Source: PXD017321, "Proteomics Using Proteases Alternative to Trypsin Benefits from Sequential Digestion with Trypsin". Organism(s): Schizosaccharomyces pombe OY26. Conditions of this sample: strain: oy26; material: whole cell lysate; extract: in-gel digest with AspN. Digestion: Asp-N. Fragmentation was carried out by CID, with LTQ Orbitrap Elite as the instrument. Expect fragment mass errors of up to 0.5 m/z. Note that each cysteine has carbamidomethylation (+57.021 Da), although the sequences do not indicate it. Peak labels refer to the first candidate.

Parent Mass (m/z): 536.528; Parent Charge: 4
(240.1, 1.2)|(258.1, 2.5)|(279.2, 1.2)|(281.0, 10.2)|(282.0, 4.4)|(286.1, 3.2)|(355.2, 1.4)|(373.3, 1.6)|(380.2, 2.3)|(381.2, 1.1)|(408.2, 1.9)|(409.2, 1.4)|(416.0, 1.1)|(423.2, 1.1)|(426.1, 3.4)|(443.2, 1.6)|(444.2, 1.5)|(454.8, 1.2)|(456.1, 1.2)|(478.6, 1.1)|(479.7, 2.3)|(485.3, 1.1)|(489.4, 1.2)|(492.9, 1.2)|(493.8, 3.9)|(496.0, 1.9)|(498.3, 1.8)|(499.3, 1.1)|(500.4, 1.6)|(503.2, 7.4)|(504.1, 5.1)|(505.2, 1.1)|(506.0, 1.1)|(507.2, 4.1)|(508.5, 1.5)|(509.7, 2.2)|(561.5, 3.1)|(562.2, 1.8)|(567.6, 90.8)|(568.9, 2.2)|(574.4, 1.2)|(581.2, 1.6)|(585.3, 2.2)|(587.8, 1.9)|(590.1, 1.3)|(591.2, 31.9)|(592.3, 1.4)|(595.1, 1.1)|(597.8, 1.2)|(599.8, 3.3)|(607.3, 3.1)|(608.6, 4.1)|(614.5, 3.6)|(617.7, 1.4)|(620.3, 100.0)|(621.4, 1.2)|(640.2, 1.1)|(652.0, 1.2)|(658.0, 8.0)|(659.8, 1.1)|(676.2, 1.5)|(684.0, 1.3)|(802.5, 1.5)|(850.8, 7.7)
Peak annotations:
258.1: a3
286.1: b3
567.6: y15+++
591.2: y16+++
608.6: y10++
620.3: y17+++
658.0: y11++ or y18+++
850.8: y15++
Proposed sequence: DGLSAPSNSVQVKPKHEHNV
Confidence: 0.99
Alternatives: -
Explained intensity: 68%
Protein match: Vacuolar transporter chaperone complex subunit 2 (vtc2, O13718)
Residues: 173-192
Taxon: Schizosaccharomyces pombe
Precursor neutral mass: 2142.083 Da
Stretches of unproven order: D1-L3, P6-V10, Q11-V20